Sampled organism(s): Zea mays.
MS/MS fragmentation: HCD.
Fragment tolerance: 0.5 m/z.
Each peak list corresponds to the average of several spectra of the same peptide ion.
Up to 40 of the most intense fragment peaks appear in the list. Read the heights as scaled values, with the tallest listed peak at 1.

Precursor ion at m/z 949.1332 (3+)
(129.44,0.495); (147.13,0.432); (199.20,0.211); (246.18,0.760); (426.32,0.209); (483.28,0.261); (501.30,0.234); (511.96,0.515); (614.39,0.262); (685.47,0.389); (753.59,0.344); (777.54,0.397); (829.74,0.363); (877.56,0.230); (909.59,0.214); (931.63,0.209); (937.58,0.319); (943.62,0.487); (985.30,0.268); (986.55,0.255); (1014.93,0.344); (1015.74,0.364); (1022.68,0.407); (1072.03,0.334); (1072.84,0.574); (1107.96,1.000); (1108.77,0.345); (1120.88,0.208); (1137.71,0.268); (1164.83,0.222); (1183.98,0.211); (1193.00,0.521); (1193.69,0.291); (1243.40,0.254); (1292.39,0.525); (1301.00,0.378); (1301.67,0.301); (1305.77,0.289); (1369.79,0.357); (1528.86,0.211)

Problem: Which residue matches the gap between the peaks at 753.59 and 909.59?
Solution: Between the peaks lies a gap of 156.00, matching arginine (R), for which the residue mass is 156.10.

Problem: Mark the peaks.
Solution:
147.13 y1 +K
753.59 y7
909.59 y8 +R
1022.68 y9 +I
511.96 y9^2+
1137.71 y10 +D
1528.86 y13 +FED
1014.93 y18^2+
1072.03 y19^2+ +N
1107.96 y20^2+ +A
1193.00 y22^2+ +GL
1301.00 b25^2+
199.20 b2-H2O
501.30 b6-H2O
614.39 b7-H2O
685.47 b8-H2O
246.18 y2 or a3
877.56 y15-H2O^2+ or y25^3+
1183.98 y22-H2O^2+ or y22-NH3^2+
1243.40 y23^2+ or b24^2+

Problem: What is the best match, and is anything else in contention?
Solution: ESGSTGLANGTVDKFEDDIRPPTPDVK
Confidence: very high, 99%

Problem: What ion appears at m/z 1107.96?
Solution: The peak at m/z 1107.96 belongs to y20^2+, i.e. the last 20 residues (ANGTVDKFEDDIRPPTPDVK), charge 2+.

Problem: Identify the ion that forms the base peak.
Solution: m/z 1107.96 is identified as y20^2+, representing the last 20 residues (ANGTVDKFEDDIRPPTPDVK), charge 2+.

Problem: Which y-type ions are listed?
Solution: y1, y7, y8, y9, y10, y13, y18, y19, y20 and y22.

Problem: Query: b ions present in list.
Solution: b25.